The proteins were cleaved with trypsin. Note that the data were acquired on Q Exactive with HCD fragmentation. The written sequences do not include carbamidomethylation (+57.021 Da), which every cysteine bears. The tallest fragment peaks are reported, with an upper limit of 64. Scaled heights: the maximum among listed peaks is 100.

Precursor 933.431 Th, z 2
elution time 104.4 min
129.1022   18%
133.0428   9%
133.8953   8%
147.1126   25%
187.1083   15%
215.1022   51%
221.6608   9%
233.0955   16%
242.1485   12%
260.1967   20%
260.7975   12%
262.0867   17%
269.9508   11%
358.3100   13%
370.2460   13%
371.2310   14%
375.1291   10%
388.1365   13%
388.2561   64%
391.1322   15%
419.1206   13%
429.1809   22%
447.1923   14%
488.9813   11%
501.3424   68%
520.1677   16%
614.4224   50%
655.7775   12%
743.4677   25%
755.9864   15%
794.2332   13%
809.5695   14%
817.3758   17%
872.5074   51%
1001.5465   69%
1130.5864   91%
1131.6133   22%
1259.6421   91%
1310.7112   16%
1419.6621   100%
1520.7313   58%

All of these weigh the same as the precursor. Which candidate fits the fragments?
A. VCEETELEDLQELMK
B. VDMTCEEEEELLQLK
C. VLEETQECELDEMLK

Option: B; peptide: VDMTCEEEEELLQLK. Ion matches (b and y): 1 for A, 14 for B and 2 for C.

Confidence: 0.99
Peaks accounted for:
129.1022,y1-H2O
133.0428,imm(C(cam))
147.1126,y1
187.1083,a2
215.1022,b2
233.0955,MT internal
242.1485,LQ internal
260.1967,y2
262.0867,TC internal
370.2460,y3-H2O
371.2310,y3-NH3
388.1365,EEE internal
388.2561,y3
419.1206,CEE internal
429.1809,b4-H2O
447.1923,b4
501.3424,y4
520.1677,TCEE internal
614.4224,y5
743.4677,y6
817.3758,y13-H2O^2
872.5074,y7
1001.5465,y8
1130.5864,y9
1259.6421,y10
1419.6621,y11
1520.7313,y12